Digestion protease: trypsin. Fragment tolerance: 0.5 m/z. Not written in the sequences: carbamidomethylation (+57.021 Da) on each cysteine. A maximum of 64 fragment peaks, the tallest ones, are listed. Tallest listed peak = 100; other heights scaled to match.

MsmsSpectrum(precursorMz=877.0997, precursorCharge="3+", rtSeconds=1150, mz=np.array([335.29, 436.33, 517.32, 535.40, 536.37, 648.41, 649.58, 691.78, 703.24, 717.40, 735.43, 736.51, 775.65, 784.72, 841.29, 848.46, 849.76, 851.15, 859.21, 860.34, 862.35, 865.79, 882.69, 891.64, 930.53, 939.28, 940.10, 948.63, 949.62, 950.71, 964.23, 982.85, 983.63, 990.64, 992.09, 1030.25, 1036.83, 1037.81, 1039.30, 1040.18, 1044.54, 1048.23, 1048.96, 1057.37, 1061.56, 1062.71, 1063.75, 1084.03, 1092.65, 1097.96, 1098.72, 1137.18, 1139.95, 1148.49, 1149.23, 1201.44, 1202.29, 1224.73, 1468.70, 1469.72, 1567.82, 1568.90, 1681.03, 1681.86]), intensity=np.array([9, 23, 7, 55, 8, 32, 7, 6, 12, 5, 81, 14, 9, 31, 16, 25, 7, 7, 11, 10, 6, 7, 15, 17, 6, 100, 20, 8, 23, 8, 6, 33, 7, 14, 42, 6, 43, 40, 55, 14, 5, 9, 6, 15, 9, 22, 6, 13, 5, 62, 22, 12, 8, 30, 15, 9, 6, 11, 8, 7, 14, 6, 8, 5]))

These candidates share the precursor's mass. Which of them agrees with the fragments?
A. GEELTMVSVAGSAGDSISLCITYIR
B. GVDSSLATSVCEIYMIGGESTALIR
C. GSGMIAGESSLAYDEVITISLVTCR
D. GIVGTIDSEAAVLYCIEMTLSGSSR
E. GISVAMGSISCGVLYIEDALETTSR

Candidate C.

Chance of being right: 99%
Peak identities: 335.29: y2 +CR | 436.33: y3 +T | 535.40: y4 +V | 648.41: y5 +L | 735.43: y6 +S | 848.46: y7 +I | 949.62: y8 +T | 1062.71: y9 +I | 964.23: y17 2+ | 1057.37: y19 2+ +GE | 1092.65: y20 2+ +A | 1149.23: y21 2+ +I | 990.64: b11 | 1061.56: b12 +A | 1224.73: b13 +Y | 1468.70: b15 +DE | 1567.82: b16 +V | 784.72: b16 2+ | 1681.03: b17 +I | 841.29: b17 2+ | 891.64: b18 2+ +T | 1097.96: b22 2+ | 1148.49: b23 2+ +T | 717.40: y6-H2O | 775.65: b16-H2O 2+ | 882.69: b18-H2O 2+ | 939.28: b19-H2O 2+ | 982.85: b20-H2O 2+ | 1039.30: b21-H2O 2+ | 703.24: y12 2+ or b8 | 1048.23: b21 2+ or y19-H2O 2+ | 536.37: y4 iso1 | 649.58: y5 iso1 | 736.51: y6 iso1 | 950.71: y8 iso1 | 1063.75: y9 iso1 | 1469.72: b15 iso1 | 1681.86: b17 iso1